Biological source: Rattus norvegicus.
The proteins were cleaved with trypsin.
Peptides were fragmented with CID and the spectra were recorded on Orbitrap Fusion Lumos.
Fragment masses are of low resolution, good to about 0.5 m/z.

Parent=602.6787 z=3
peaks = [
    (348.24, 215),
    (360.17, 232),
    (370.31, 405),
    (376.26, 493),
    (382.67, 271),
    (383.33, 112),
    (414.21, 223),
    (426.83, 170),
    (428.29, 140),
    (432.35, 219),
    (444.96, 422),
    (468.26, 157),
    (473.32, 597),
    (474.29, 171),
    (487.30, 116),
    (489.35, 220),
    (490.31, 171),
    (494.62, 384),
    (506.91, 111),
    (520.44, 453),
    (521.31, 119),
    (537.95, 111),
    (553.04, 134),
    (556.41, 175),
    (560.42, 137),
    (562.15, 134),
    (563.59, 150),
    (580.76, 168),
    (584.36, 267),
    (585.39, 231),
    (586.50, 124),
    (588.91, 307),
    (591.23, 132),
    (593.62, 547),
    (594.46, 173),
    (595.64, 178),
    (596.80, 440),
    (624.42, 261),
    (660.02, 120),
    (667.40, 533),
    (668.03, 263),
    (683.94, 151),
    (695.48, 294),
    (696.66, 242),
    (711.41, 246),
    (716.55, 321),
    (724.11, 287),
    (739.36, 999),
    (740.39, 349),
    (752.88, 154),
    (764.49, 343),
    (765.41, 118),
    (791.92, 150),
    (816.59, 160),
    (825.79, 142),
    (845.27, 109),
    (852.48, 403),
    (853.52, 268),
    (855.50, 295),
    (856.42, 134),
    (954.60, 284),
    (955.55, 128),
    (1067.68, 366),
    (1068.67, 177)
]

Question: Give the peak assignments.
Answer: {"360.17": "y4", "473.32": "y5", "739.36": "y7", "370.31": "y7^2", "852.48": "y8", "426.83": "y8^2", "556.41": "y10^2", "414.21": "b2", "624.42": "b4", "695.48": "b5", "855.50": "b6", "954.60": "b7", "1067.68": "b8", "667.40": "b10^2", "724.11": "b11^2", "816.59": "b14^2", "584.36": "y6-H2O", "596.80": "p-H2O^3", "474.29": "y5+i", "740.39": "y7+i", "853.52": "y8+i", "856.42": "b6+i", "955.55": "b7+i", "1068.67": "b8+i"}

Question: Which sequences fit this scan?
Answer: [+229.1629]-ALPLAC[+57.0215]VLHELGAGR
ID confidence: very strong, 99%

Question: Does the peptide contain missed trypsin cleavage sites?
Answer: None present.

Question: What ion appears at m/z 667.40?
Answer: Peak m/z 667.40 -> b10^2: the first 10 residues (ALPLACVLHE), charge 2+.